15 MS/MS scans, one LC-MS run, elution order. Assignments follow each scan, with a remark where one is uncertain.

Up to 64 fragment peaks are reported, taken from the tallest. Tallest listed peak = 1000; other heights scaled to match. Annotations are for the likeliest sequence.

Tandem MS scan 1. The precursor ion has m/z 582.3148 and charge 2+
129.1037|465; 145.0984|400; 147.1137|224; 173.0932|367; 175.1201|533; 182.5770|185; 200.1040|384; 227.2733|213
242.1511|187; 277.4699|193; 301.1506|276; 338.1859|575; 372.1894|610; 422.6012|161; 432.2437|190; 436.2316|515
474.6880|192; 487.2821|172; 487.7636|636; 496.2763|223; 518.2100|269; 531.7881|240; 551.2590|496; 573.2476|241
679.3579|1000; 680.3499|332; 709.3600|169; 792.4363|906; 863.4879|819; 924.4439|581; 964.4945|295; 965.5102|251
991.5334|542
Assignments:
  792.44 y(6)
  863.49 y(7)
  487.76 y(8)-NH3²⁺
  372.19 b(4)
  338.19 y(5)-H2O²⁺
  991.53 y(8)
  175.12 y(1)
  436.23 y(3)
  551.26 y(4)
  145.10 a(2)
  200.10 internal AQ
  173.09 b(2)
  301.15 b(3)
  531.79 y(9)²⁺
  496.28 y(8)²⁺
  432.24 y(7)²⁺
Candidates:
1. TAQAVK(me)DFNR (prob. 0.35)

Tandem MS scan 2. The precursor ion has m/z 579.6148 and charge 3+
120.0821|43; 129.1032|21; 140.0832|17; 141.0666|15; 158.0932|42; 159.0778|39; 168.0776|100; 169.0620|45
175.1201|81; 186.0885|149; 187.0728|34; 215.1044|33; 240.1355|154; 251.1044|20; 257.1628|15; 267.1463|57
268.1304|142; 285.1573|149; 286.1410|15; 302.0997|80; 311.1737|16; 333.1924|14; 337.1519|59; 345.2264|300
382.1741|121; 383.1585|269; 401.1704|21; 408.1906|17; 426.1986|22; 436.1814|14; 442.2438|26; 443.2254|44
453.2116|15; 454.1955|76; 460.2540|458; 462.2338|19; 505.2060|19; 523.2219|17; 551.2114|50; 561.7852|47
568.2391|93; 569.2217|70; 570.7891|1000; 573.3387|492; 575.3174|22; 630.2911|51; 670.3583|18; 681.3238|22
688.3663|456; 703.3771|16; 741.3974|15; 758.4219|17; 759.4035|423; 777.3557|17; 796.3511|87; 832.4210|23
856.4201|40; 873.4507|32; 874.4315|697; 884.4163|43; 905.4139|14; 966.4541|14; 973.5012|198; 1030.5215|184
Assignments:
  175.12 y(1)
  630.29 b(5)
  120.08 F immonium
  158.09 y(1)-NH3
  832.42 y(7)
  575.32 y(5)
  462.23 y(4)
  777.36 b(6)
  703.38 y(6)
  453.21 b(7)²⁺
  333.19 y(3)
  905.41 b(7)
Candidates:
1. RSEQEFQEQLESAR (prob. 0.90)
Molecular formula: C71H113N23O28; Monoisotopic mass: 1735.8125 Da; Intensity explained: 5%; Backbone bonds with an ion: 8 of 13; Residues whose order the peaks leave open: R1-E5, S12-A13

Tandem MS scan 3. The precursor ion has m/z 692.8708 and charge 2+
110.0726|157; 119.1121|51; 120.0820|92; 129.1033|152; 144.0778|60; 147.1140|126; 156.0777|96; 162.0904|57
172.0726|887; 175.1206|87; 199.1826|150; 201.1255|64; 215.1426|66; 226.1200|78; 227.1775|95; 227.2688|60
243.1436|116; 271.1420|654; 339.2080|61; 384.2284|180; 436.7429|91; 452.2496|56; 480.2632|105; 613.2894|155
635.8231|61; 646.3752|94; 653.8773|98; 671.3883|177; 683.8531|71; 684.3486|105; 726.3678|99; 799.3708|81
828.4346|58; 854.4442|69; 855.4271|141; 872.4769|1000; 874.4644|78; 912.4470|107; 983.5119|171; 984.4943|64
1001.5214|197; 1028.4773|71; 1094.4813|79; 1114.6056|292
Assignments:
  872.48 y(8)
  172.07 b(2)
  271.14 b(3)
  1114.61 y(10)
  1001.52 y(9)
  384.23 b(4)
  983.51 y(9)-H2O
  613.29 internal PEGTVE
  129.10 y(1)-H2O
  147.11 y(1)
  243.14 a(3)
  646.38 y(6)
  436.74 y(8)²⁺
  201.13 internal TV
  984.49 y(9)-NH3
  144.08 a(2)
Candidates:
1. (cam)-GGVLEPEGTVEIK (prob. 0.75)

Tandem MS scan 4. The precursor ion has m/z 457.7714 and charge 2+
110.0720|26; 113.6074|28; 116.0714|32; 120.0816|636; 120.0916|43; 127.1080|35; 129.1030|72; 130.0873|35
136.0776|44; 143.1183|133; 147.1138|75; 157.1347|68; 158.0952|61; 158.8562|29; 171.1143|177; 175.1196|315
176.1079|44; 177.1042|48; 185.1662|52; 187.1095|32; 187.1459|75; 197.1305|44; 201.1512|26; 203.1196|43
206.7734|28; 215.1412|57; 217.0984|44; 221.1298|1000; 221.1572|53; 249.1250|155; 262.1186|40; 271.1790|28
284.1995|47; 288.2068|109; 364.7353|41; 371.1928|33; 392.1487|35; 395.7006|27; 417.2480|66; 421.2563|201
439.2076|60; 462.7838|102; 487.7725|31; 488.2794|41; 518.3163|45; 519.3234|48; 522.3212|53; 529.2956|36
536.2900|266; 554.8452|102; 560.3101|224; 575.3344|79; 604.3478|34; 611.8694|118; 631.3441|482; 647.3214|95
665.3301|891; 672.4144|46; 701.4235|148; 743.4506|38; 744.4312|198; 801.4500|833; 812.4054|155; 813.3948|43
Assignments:
  801.45 y(7)
  631.34 y(5)
  175.12 y(1)
  560.31 y(4)
  744.43 y(6)
  171.11 b(2)
  143.12 a(2)
  288.21 y(2)
  417.25 y(3)
  158.10 y(1)-NH3
  284.20 b(3)
  271.18 y(2)-NH3
Candidates:
1. IGLAE(me)EIR (prob. 0.85)
Molecular formula: C40H71N11O13; Monoisotopic mass: 913.5233 Da; Intensity explained: 32%; Backbone bonds with an ion: 7 of 7; Residues whose order the peaks leave open: none

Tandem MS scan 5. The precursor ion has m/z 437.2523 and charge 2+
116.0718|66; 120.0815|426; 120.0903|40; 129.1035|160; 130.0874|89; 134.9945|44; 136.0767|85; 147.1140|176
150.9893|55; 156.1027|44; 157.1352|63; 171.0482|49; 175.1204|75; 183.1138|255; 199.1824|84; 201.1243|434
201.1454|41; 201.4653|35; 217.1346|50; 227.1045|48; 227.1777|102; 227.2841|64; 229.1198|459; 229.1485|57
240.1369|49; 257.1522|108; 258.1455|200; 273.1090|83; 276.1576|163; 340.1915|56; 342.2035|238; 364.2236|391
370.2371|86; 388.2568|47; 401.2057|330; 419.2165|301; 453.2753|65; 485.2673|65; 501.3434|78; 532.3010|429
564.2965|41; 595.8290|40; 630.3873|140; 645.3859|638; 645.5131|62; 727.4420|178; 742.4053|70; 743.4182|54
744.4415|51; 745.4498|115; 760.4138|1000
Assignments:
  760.41 y(6)
  645.39 y(5)
  229.12 b(2)
  201.12 a(2)
  532.30 y(4)
  401.21 y(3)-H2O
  419.22 y(3)
  342.20 b(3)
  258.15 y(2)-H2O
  147.11 y(1)
  276.16 y(2)
  129.10 y(1)-H2O
  257.15 internal LE(me)
  227.18 internal LL
  130.09 y(1)-NH3
  370.24 internal LLE(me)
  199.18 internal LL-CO
  273.11 internal E(me)E
  742.41 y(6)-H2O
  485.27 internal DLLE(me)
Candidates:
1. LDLLE(me)EK (prob. 0.90)
Molecular formula: C39H68N8O14; Monoisotopic mass: 872.4855 Da; Intensity explained: 65%; Backbone bonds with an ion: 6 of 6; Residues whose order the peaks leave open: none

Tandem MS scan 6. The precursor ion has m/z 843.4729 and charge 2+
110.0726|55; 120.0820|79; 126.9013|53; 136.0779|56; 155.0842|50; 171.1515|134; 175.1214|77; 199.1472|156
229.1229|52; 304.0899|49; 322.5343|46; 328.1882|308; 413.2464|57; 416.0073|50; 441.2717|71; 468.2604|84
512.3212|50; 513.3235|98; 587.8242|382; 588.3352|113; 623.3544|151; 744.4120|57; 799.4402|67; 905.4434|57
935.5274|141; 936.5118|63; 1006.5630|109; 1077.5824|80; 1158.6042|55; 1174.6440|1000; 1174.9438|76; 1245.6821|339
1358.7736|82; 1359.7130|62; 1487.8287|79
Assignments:
  1174.64 y(10)
  587.82 y(10)²⁺
  1245.68 y(11)
  328.19 b(3)
  199.15 b(2)
  623.35 y(11)²⁺
  935.53 y(7)
  171.15 a(2)
  1006.56 y(8)
  513.32 y(4)
  468.26 y(7)²⁺
  1358.77 y(12)
  1077.58 y(9)
  1487.83 y(13)
  175.12 y(1)
  441.27 b(4)
  744.41 y(13)²⁺
  413.25 internal VEIA
  110.07 H immonium
  229.12 internal VE
  512.32 b(5)
Candidates:
1. VVEIAPAAH(cam)LDPQLR (prob. 0.50)
2. VVEIAPAAHLD(cam)PQLR (prob. 0.25)

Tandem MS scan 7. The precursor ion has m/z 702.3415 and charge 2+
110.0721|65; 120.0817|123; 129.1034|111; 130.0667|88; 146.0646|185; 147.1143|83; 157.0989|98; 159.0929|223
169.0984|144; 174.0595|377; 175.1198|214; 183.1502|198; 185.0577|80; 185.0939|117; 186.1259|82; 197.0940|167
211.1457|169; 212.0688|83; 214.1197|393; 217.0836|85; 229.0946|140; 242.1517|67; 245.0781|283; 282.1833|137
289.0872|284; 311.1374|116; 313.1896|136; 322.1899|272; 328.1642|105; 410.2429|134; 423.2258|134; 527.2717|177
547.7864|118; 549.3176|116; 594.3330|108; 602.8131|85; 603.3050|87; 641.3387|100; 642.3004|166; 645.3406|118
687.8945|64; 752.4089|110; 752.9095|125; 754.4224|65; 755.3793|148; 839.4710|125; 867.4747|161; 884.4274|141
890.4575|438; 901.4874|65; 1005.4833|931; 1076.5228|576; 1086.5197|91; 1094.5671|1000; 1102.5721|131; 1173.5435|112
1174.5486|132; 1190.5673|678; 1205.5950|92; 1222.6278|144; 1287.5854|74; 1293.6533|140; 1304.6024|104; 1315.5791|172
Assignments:
  1005.48 y(8)
  1190.57 y(10)
  1076.52 y(9)
  890.46 y(7)
  214.12 b(2)
  322.19 y(2)
  175.12 y(1)
  197.09 b(2)-NH3
  1174.55 y(10)-NH3 13C
  120.08 F immonium
  549.32 y(4)
  311.14 b(3)-NH3
  1173.54 y(10)-NH3
  328.16 b(3)
  1304.60 y(11)
  186.13 a(2)
  1287.59 y(11)-NH3
Candidates:
1. VNNADD(-h2o)FPNLFR (prob. 0.85)
Molecular formula: C63H90N18O19; Monoisotopic mass: 1402.6630 Da; Intensity explained: 39%; Backbone bonds with an ion: 8 of 11; Residues whose order the peaks leave open: D6-P8, N9-L10

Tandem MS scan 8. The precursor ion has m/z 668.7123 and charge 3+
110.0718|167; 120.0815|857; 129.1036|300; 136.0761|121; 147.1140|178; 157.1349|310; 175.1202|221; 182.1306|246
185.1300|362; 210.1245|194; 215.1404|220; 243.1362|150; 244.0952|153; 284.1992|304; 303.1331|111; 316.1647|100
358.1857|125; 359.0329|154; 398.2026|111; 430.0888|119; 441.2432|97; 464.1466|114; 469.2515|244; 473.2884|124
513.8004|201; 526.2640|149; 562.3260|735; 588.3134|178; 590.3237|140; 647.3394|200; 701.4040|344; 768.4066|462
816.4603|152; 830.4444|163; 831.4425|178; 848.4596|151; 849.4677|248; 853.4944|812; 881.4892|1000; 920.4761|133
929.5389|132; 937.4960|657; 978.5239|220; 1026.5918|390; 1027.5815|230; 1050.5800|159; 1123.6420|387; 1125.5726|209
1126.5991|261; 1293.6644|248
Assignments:
  881.49 b(9)
  853.49 a(9)
  562.33 y(10)²⁺
  768.41 b(8)
  1026.59 y(9)
  1123.64 y(10)
  129.10 y(1)-H2O
  215.14 a(2)
  513.80 y(9)²⁺
  147.11 y(1)
  816.46 y(7)
  243.14 b(2)
  929.54 y(8)
Candidates:
1. VE(me)GRPGASLPPLDLQALEK (prob. 0.40)

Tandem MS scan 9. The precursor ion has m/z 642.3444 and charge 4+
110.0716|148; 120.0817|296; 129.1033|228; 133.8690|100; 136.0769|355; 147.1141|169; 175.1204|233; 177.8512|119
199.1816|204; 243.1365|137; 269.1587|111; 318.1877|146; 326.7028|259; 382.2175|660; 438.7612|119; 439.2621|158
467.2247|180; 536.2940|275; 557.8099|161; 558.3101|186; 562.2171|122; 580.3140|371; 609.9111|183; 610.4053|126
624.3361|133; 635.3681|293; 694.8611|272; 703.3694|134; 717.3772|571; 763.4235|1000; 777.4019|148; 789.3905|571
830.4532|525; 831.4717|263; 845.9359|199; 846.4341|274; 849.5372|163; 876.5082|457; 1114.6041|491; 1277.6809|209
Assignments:
  763.42 b(6)
  382.22 b(6)²⁺
  717.38 y(5)
  789.39 y(13)²⁺
  830.45 y(6)
  1114.60 y(9)
  876.51 b(7)
  580.31 y(4)
  136.08 Y immonium
  635.37 b(5)
  536.29 b(4)
  846.43 y(14)²⁺ 13C
  694.86 y(11)-NH3²⁺
  175.12 y(1)
  1277.68 y(10)
  845.94 y(14)²⁺
  558.31 y(9)²⁺ 13C
  467.22 y(3)
  557.81 y(9)²⁺
  110.07 H immonium
  318.19 b(5)²⁺
  243.14 internal IE
  703.37 y(11)²⁺
  438.76 b(7)²⁺
Candidates:
1. RHIEVQILGDQYGNILHLYER (prob. 0.99)
Molecular formula: C115H180N34O33; Monoisotopic mass: 2565.3452 Da; Intensity explained: 74%; Backbone bonds with an ion: 13 of 20; Residues whose order the peaks leave open: R1-E4, G9-D10, G13-I15, Y19-E20

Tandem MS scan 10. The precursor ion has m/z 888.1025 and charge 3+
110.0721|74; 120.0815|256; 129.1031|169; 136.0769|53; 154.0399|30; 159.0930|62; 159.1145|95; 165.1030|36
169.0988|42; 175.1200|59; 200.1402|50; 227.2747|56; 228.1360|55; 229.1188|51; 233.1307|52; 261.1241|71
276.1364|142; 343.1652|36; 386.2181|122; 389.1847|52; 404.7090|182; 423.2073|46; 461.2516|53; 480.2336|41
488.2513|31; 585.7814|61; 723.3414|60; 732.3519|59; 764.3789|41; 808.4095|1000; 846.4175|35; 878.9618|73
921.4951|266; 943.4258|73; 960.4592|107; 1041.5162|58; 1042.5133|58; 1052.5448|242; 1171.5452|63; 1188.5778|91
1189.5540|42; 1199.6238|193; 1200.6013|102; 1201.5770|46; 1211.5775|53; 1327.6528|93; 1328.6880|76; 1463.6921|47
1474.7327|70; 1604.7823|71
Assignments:
  808.41 y(7)
  921.50 y(8)
  120.08 F immonium
  1052.54 y(9)
  404.71 y(7)²⁺
  276.14 internal FQ
  386.22 y(3)
  960.46 b(8)
  1327.65 y(11)
  1188.58 b(10)
  110.07 H immonium
  943.43 b(8)-NH3
  1474.73 y(12)
  1171.55 b(10)-NH3
  585.78 b(10)-H2O²⁺
  723.34 b(12)-H2O²⁺
  732.35 b(12)²⁺
  175.12 y(1)
  1042.51 b(9)-H2O 13C
  1041.52 b(9)-H2O
  461.25 y(8)²⁺
  229.12 internal VE
  1463.69 b(12)
  423.21 internal FQF
Candidates:
1. QLKDN(deam)TC(cam)VVEFQFMLPTSHPNR (prob. 0.75)
2. Q(deam)LKDNTC(cam)VVEFQFMLPTSHPNR (prob. 0.10)

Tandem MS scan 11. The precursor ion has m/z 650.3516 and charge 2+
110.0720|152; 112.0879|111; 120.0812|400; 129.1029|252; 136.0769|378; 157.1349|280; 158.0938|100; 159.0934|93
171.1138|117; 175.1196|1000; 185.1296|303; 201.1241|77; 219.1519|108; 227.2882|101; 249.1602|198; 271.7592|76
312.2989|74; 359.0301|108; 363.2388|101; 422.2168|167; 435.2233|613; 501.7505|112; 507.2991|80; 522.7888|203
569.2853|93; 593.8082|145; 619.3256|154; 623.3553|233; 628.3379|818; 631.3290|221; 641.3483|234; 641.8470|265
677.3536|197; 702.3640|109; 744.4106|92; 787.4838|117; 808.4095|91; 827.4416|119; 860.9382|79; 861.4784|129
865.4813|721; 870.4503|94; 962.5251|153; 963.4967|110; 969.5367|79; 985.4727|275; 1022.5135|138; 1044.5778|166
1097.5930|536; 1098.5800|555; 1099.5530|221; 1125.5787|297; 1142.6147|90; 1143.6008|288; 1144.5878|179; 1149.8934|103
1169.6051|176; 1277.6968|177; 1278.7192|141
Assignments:
  175.12 y(1)
  865.48 y(7)
  435.22 b(4)
  1097.59 a(10)
  136.08 Y immonium
  185.13 b(2)
  1125.58 b(10)
  157.13 a(2)
  985.47 y(8)-NH3
  641.85 parent-NH3²⁺
  641.35 parent-H2O²⁺
  623.36 y(5)
  677.35 b(6)
  962.53 b(9)
  593.81 y(10)²⁺
  861.48 b(8)
  501.75 y(8)²⁺
  112.09 R-NH3 immonium
  158.09 y(1)-NH3
Candidates:
1. LALDLEIATYR and a sodium ion in place of a proton (+21.982 Da), position not fixed by the fragments (prob. 0.80)
2. LALDIEIATYR + a sodium ion in place of a proton (+21.982 Da) (site open) (prob. 0.10)

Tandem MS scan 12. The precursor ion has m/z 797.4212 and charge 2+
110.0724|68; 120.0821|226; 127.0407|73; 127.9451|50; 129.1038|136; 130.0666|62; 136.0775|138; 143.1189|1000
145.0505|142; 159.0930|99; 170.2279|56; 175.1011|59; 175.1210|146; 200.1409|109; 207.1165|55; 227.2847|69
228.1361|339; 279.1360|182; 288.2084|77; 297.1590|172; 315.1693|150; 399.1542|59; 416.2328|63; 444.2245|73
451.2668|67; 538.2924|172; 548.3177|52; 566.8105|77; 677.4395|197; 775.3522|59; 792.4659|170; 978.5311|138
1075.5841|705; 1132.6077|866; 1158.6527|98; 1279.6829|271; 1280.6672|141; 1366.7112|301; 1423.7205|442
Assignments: -
Candidates: unassigned

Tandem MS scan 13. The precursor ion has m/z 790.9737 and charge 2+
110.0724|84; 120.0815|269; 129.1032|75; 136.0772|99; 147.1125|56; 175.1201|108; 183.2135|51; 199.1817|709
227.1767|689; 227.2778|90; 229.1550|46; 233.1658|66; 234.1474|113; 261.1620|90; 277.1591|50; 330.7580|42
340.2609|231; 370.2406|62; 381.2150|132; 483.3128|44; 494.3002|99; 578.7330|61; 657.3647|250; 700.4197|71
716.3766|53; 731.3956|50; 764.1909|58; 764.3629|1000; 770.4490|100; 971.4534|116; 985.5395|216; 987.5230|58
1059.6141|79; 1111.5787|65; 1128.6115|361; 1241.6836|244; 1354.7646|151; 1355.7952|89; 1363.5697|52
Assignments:
  199.18 a(2)
  227.18 b(2)
  120.08 F immonium
  657.36 y(5)
  1241.68 y(10)
  340.26 b(3)
  985.54 y(8)
  1354.76 y(11)
  381.22 y(3)
  234.15 y(2)
  770.45 y(6)
  494.30 y(4)
  136.08 Y immonium
  261.16 internal LF
  129.10 y(1)-H2O
  233.17 internal LF-CO
  1111.58 y(9)-NH3
  147.11 y(1)
Candidates:
1. LIILE(me)NTIYLFSK (prob. 0.90)
Molecular formula: C77H125N15O20; Monoisotopic mass: 1579.9225 Da; Intensity explained: 58%; Backbone bonds with an ion: 9 of 12; Residues whose order the peaks leave open: L4-E5, N6-T7

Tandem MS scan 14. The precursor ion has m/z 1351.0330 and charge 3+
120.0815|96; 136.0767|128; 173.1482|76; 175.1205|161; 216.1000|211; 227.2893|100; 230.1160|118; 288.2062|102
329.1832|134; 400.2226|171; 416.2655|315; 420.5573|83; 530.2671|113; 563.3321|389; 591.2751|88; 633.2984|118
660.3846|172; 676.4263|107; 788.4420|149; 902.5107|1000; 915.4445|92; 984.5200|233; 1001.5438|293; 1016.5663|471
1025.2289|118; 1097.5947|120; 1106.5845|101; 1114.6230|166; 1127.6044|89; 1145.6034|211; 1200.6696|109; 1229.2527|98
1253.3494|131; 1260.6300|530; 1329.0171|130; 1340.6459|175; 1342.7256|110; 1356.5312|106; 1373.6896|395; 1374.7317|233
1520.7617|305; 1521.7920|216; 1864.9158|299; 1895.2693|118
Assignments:
  902.51 y(7)
  1260.63 y(10)
  1016.57 y(8)
  1373.69 y(11)
  563.33 y(4)
  416.27 y(3)
  1520.76 y(12)
  1864.92 y(15)
  1001.54 b(9)
  984.52 b(9)-NH3
  1145.60 y(9)
  216.10 b(2)
  660.38 b(6)
  400.22 b(4)
  1114.62 b(10)
  175.12 y(1)
  788.44 b(7)
  329.18 b(3)
  1097.59 b(10)-NH3
  230.12 internal TQ
  530.27 b(5)-NH3
  1342.73 b(12)
  676.43 y(5)
  288.21 y(2)
  120.08 F immonium
  1127.60 y(9)-H2O
Candidates:
1. TNIAFLQNVLNNQQFLAGTVDTQFIDENPELFQLR (prob. 0.99)
Molecular formula: C182H280N48O57; Monoisotopic mass: 4050.0487 Da; Intensity explained: 74%; Backbone bonds with an ion: 20 of 34; Residues whose order the peaks leave open: T1-N2, F5-L6, N8-V9, Q13-V20, D21-Q23, P29-E30

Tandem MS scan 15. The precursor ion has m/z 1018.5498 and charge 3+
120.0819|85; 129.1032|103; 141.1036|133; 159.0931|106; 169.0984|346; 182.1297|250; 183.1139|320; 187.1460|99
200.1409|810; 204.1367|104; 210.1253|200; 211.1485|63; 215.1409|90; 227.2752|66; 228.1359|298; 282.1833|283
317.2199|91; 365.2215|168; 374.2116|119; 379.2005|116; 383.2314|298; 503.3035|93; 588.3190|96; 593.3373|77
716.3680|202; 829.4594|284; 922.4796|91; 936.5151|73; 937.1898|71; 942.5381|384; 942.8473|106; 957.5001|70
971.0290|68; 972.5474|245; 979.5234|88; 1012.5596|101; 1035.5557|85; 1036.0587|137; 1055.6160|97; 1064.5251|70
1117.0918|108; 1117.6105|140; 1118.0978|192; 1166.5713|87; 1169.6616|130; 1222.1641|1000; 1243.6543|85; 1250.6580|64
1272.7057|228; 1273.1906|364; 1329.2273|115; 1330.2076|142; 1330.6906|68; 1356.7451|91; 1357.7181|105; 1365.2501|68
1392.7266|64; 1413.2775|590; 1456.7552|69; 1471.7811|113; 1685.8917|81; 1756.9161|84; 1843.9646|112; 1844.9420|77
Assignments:
  1222.16 y(21)²⁺
  200.14 a(2)
  1413.28 y(25)²⁺
  169.10 internal PA
  383.23 internal PALT
  228.14 b(2)
  282.18 internal PAL
  972.55 y(8)
  1272.71 y(22)²⁺
  210.13 b(2)-H2O
  1036.06 y(18)²⁺ 13C
  141.10 internal PA-CO
  374.21 internal PLY
  379.20 b(4)-NH3
  1329.23 y(23)²⁺
  1843.96 y(16)
  1117.09 y(19)²⁺
  159.09 W immonium
  204.14 y(2)
  129.10 y(1)-H2O
  1012.56 parent-NH3³⁺
  187.15 internal LT-CO
  503.30 y(4)
  922.48 y(16)²⁺
  1356.75 y(11)
  317.22 y(3)
  215.14 internal LT
  1035.56 y(18)²⁺
  1243.65 y(10)
  1756.92 y(15)
  1685.89 y(14)
  593.34 b(6)-NH3
Candidates:
1. QVPALTPLYLLSAAEEIRDPLMQWLGK with an M+1 precursor (prob. 0.25)
2. Q(deam)VPALTPLYLLSAAEEIRDPLMQWLGK (prob. 0.10)

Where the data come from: Biological source: Homo sapiens. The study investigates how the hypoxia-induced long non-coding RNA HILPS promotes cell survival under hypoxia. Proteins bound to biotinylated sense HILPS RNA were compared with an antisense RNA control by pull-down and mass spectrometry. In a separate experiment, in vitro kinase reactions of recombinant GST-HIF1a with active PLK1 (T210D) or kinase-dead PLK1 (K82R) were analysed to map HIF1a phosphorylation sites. Recorded for this sample: material: RNA pull-down eluate; treatment: bait: biotinylated antisense HILPS RNA (control). Digestion of the proteins employed trypsin. Instrument and fragmentation method: Q Exactive, HCD.